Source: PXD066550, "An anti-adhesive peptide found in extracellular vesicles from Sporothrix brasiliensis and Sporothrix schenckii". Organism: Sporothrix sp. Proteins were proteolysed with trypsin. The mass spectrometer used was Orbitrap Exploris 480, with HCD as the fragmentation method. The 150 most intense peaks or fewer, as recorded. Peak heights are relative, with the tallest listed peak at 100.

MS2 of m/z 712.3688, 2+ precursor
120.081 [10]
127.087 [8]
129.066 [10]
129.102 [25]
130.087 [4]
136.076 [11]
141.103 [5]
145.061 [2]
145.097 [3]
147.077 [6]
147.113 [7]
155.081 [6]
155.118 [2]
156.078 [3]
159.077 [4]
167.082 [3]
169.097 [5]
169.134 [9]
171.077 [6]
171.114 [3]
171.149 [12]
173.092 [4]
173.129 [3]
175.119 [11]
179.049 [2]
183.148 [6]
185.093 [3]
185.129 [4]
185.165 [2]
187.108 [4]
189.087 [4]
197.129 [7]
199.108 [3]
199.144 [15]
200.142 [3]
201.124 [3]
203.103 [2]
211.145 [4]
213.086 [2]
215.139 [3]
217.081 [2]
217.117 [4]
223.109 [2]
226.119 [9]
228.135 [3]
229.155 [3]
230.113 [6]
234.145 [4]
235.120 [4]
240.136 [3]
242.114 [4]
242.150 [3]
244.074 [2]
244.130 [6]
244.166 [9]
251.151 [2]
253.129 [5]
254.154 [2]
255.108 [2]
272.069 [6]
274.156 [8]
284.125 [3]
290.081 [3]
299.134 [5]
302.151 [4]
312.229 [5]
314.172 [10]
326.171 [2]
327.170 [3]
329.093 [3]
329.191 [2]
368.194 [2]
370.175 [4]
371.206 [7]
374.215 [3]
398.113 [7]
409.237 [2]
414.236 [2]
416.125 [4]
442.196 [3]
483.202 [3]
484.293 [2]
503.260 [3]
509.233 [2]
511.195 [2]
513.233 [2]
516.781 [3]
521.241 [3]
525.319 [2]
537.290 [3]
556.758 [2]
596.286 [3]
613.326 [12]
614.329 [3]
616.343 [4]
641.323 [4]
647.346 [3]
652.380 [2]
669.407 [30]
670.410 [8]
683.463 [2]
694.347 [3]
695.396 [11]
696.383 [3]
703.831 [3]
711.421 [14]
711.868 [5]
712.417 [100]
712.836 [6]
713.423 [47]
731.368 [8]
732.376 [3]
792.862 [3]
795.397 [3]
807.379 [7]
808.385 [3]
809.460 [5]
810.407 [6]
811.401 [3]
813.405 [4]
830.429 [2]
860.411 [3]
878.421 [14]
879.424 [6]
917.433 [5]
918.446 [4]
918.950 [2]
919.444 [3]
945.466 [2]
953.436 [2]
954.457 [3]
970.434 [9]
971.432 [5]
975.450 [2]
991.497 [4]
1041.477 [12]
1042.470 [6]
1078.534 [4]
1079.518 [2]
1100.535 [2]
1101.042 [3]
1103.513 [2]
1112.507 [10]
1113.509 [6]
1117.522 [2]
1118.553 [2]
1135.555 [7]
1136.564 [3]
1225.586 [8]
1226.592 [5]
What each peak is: 156.078 [y1], 253.129 [y2], 409.237 [y3], 537.290 [y4], 810.407 [y6], 970.434 [y7], 1041.477 [y8], 521.241 [y8++], 1112.507 [y9], 556.758 [y9++], 1225.586 [y10], 199.144 [b2], 312.229 [b3], 235.120 [y2-H2O], 171.149 [a2], 971.432 [y7 13C], 1113.509 [y9 13C], 1226.592 [y10 13C]
Leading candidate: VVLAAC(cam)SWQRPH
ID confidence: very strong, 99%
Molecular formula: C63H98N20O16S
Calculated monoisotopic mass: 1422.7190 Da
Precursor error: +2.8 ppm
Bonds covered: 9 of 11
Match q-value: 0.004
Observed mass: 1422.723 Da
Order not shown by the fragments: S7-W8